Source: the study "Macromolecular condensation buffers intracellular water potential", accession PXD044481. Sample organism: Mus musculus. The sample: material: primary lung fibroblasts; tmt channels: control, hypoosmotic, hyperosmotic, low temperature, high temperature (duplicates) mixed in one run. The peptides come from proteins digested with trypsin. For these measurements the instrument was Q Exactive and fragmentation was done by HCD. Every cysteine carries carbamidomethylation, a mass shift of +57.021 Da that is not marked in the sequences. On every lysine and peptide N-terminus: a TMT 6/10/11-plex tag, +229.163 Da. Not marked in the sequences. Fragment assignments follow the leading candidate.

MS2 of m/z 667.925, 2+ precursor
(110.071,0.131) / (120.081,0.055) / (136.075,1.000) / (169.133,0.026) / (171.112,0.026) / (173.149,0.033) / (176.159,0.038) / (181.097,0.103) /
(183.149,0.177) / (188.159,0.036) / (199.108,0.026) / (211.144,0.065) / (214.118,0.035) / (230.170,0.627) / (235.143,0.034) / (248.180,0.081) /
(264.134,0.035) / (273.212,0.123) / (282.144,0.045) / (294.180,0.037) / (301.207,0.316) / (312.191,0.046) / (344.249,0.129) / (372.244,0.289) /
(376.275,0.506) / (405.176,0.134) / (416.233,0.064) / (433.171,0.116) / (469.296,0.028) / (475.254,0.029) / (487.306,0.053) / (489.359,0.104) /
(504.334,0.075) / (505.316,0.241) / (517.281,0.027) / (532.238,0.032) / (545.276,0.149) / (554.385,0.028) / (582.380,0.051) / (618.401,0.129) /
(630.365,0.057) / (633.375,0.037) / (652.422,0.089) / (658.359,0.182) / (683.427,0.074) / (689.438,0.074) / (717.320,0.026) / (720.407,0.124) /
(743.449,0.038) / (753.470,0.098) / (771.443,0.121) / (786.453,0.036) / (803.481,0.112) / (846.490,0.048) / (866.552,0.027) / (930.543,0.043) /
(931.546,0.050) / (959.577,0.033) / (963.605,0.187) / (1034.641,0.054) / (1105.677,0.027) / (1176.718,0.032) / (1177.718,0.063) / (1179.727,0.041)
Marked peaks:
  136.075 imm. Y
  183.149 PL-CO internal
  211.144 PL internal
  230.170 intact tag
  273.212 a1
  294.180 PLT-H2O internal
  301.207 b1
  312.191 PLT internal
  344.249 a2
  372.244 b2
  376.275 y1
  469.296 b3
  475.254 PLTY internal
  489.359 y2
  554.385 a4
  582.380 b4
  652.422 y3
  683.427 b5
  753.470 y4
  846.490 b6
  866.552 y5
  959.577 b7
  963.605 y6
  1034.641 y7
Peptide matches:
1. AAPLTYIK [almost certain]
Modifications: only the fixed ones | Chemical formula: C58[13C]8H109N11[15N]2O15 | Theoretical neutral mass: 1333.8375 Da | Bond coverage: 7 of 7 | Protein: Nuclear receptor corepressor 1 (Ncor1, Q60974) | Residues: 1110-1117 | Residues whose order the peaks leave open: none